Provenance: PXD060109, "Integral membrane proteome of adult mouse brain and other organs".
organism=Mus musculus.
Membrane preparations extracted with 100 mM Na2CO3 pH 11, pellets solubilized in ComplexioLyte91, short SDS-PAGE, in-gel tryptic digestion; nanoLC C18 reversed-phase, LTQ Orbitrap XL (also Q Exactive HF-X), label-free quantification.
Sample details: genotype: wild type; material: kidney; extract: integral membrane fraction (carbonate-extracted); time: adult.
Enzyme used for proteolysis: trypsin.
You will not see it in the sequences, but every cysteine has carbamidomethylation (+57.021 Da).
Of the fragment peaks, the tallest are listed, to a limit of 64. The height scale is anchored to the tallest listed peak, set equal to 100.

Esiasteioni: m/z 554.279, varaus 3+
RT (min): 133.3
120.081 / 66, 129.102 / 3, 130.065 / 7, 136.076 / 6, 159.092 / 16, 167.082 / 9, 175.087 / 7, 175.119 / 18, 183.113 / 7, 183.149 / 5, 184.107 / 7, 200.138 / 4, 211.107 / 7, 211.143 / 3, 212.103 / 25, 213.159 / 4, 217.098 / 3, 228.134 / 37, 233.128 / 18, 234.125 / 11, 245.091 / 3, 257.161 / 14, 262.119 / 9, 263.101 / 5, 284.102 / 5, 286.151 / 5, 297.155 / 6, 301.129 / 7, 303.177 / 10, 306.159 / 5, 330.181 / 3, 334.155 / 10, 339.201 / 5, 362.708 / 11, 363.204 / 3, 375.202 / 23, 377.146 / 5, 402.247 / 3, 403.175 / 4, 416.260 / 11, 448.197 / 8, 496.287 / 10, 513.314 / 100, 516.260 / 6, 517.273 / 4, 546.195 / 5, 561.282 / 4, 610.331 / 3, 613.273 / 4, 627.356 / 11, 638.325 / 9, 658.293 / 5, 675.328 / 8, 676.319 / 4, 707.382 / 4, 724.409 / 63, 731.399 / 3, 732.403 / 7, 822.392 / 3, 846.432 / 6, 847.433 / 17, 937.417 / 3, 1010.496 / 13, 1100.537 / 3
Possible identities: {"LNFWNFDPNPLQR": "confident, 99%"}
Modified residues: none
Elemental formula: C78H109N21O20
Bond coverage: 11 of 12
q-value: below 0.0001
Taxon: Mus musculus
Neutral mass: 1659.815 Da
Identified fragments:
imm(F) 120.08
imm(W) 159.09
y1+ 175.12
internal PL-CO 183.15
internal PN-CO 184.11
a2+ 200.14
b2-NH3+ 211.11
internal PL 211.14
internal PN 212.10
b2+ 228.13
internal NF-CO 234.13
y4++ 257.16
internal NF 262.12
internal FD 263.10
y2-NH3+ 286.15
internal WN 301.13
y2+ 303.18
internal FW-CO 306.16
internal FW 334.16
internal PLQ 339.20
y6++ 362.71
b3+ 375.20
internal NFD 377.15
y3+ 416.26
internal NFW 448.20
y4-NH3+ 496.29
y4+ 513.31
b4+ 561.28
y5-NH3+ 610.33
y5+ 627.36
b5-NH3+ 658.29
b5+ 675.33
y6-NH3+ 707.38
y6+ 724.41
b6+ 822.39
b7+ 937.42
y9+ 1100.54